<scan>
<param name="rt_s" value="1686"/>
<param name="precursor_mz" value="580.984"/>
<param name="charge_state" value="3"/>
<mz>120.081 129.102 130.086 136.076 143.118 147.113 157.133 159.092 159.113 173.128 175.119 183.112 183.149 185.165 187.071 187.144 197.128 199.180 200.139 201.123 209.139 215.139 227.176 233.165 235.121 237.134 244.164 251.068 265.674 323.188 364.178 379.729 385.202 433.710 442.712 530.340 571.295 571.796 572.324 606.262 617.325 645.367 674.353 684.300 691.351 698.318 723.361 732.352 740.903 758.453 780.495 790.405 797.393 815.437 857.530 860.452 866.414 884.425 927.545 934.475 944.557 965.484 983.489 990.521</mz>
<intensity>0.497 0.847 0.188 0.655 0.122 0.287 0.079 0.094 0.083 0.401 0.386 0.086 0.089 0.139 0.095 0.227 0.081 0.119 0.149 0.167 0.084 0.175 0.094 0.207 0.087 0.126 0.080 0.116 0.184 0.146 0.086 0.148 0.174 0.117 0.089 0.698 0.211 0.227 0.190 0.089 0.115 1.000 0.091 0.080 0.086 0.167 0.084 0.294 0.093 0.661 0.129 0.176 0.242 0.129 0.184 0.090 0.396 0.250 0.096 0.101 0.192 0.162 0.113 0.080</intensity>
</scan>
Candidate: LFGHENVSVLDGGLKR
Estimated confidence: 99%
Molecular formula: C77H125N23O23
Bonds covered: 8 of 15
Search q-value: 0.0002
Neutral mass: 1739.930 Da
Order not fixed by the main ion series: L1-F2, G3-N6, G12-K15
Peaks accounted for: 120.081: imm(F), 175.119: y1, 200.139: y3-NH3²⁺, 233.165: a2, 265.674: y5²⁺, 323.188: y6²⁺, 379.729: y7²⁺, 433.710: b8-H2O²⁺, 442.712: b8²⁺, 530.340: y5, 645.367: y6, 698.318: b6, 740.903: y14²⁺, 758.453: y7, 797.393: b7, 866.414: b8-H2O, 884.425: b8, 944.557: y9, 965.484: b9-H2O, 983.489: b9

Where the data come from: This sample is of Pocillopora acuta origin. The sample: material: whole larvae (pool of 10); time: stage 4 settler. The peptides result from digestion with trypsin. The instrument in this experiment was Q Exactive HF; ions were fragmented by HCD.